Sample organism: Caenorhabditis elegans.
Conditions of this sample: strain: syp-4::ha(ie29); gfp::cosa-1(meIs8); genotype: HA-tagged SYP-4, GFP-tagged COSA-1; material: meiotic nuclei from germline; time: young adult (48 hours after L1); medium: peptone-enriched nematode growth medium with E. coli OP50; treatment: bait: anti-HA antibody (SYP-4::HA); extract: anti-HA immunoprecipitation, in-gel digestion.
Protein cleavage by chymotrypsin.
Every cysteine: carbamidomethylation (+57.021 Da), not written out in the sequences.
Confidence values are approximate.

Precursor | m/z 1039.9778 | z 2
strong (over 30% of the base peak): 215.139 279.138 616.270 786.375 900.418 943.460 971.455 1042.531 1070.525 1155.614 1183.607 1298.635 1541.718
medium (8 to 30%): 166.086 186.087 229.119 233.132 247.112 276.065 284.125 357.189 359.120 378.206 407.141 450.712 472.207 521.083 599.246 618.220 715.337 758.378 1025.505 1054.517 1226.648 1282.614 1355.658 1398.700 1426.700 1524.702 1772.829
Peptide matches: {"RAEGSDVANAVLDGADCVM[+15.9949]L": "almost certain"}
Elemental formula: C83H139N25O33S2
Calculated monoisotopic mass: 2077.9409 Da
Matched intensity: 86%
Backbone bonds with an ion: 14 of 19
From protein: Pyruvate kinase (pyk-1, B7WNA0)
Position in protein: 724-743
Protein's organism: Caenorhabditis elegans
Identified fragments:
| m/z | ion |
|---|---|
| 279.14 | y2+ |
| 378.21 | y3+ |
| 357.19 | b3+ |
| 616.27 | b6+ |
| 715.34 | b7+ |
| 786.38 | b8+ |
| 900.42 | b9+ |
| 971.46 | b10+ |
| 1070.53 | b11+ |
| 1183.61 | b12+ |
| 1298.64 | b13+ |
| 1355.66 | b14+ |
| 1426.70 | b15+ |
| 1541.72 | b16+ |
| 215.14 | y2-CH4SO+ |
| 599.25 | b6-NH3+ |
| 1524.70 | b16-NH3+ |
| 758.38 | a8+ |
| 943.46 | a10+ |
| 1042.53 | a11+ |
| 1155.61 | a12+ |
| 1398.70 | a15+ |
| 186.09 | internal AN |
| 229.12 | internal LD |
| 247.11 | internal VM[+15.9949] |
| 276.07 | internal DC |
| 359.12 | internal DGAD |
| 407.14 | internal CVM[+15.9949] |